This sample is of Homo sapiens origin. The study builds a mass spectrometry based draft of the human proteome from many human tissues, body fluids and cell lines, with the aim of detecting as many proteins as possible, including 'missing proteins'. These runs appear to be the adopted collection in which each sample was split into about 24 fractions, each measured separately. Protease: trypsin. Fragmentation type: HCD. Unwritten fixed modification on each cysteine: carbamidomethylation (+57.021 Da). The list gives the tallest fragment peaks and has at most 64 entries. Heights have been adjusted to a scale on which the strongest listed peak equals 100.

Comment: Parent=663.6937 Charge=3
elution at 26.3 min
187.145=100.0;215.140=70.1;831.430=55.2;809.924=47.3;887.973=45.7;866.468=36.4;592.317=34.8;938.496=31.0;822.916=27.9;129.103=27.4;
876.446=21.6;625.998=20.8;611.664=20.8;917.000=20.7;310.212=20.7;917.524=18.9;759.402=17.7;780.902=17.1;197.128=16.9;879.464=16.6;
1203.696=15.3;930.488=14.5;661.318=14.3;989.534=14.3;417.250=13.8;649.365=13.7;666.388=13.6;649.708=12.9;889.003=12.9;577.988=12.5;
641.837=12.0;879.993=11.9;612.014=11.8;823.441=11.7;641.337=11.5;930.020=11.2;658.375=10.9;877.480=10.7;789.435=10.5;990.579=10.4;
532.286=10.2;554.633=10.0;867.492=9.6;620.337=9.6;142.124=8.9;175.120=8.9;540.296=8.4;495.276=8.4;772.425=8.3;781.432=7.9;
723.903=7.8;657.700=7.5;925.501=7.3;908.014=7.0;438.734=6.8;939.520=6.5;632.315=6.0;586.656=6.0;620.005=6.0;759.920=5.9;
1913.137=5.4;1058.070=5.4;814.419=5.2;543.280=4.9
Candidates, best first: {"ITITN(+0.98)DKGRLSKEDIER": 0.98}
Modifications: deamidation on N5; Elemental formula: C83H145N25O31; Theoretical neutral mass: 1988.0538 Da; Mass error: +2.7 ppm; Intensity explained: 48%; Backbone bonds with an ion: 9 of 16; Protein match: Heat shock cognate 71 kDa protein (HSPA8, P11142); Position in protein: 501-517; Protein's organism: Homo sapiens; Precursor neutral mass: 1988.059 Da
Fragment annotation:
175.120 → y_1
187.145 → a_2
197.128 → b_2-H2O
215.140 → b_2
310.212 → b_3-H2O
417.250 → y_3
592.317 → b_11-NH3^2+
625.998 → y_16^3+
661.318 → y_5
780.902 → y_13^2+
822.916 → y_14-NH3^2+
831.430 → y_14^2+
876.446 → y_7
879.464 → y_15-NH3^2+
887.973 → y_15^2+
938.496 → y_16^2+
989.534 → y_8